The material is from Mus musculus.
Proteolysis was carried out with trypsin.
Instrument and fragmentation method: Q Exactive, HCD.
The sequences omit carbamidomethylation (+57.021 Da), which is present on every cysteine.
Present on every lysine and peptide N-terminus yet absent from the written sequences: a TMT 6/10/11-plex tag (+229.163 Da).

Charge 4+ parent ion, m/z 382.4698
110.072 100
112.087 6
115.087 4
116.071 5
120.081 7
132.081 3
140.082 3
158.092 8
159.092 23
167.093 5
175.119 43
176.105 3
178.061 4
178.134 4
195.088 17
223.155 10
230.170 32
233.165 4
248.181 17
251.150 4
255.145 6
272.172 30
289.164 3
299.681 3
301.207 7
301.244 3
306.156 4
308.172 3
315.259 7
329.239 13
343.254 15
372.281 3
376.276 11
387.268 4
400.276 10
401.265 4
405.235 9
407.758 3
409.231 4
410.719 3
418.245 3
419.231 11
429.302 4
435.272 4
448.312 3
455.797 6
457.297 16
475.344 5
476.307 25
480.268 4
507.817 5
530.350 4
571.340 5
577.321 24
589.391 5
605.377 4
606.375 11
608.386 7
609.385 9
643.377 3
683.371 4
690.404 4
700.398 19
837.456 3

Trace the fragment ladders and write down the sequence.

The precursor at m/z 382.4698 with charge 4+ has a neutral mass of 1525.850 Da.

From a start of water plus a proton (19.018), the y ions read from the C-terminal end:
y1 175.119: +156.101 = R
y2 272.172: +97.053 = P
y3 409.231: +137.059 = H
y4 480.268: +71.037 = A
y5 577.321: +97.053 = P
y6 690.404: +113.083 = L/I
MH+ exceeds the last y ion by 836.45, corresponding to a gap that this step does not resolve

b-ion series, N-terminus onward, starting at 1.007 (a proton):
b1 343.254: +342.247 = L/I with the terminal +229.16
b2 457.297: +114.043 = N
b3 643.377: +186.080 = W
b4 700.398: +57.021 = G
b5 837.456: +137.058 = H

The matched sequence, LNWGHIPAHPR, has a theoretical mass of 1525.847 Da. The ladders do not distinguish L from I.

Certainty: confident
Ion assignments: [(175.119, "y1"), (272.172, "y2"), (409.231, "y3"), (480.268, "y4"), (577.321, "y5"), (289.164, "y5^2"), (690.404, "y6"), (343.254, "b1"), (457.297, "b2"), (643.377, "b3"), (700.398, "b4"), (837.456, "b5"), (419.231, "b5^2"), (158.092, "y1-NH3"), (255.145, "y2-NH3"), (683.371, "b4-NH3"), (410.719, "b5-NH3^2"), (315.259, "a1"), (429.302, "a2"), (167.093, "int. GH-CO"), (195.088, "int. GH"), (223.155, "int. HI-CO"), (251.150, "int. HI"), (306.156, "int. PAH"), (308.172, "int. GHI"), (110.072, "immonium H"), (112.087, "immonium R-NH3"), (159.092, "immonium W"), (230.170, "tag ion")]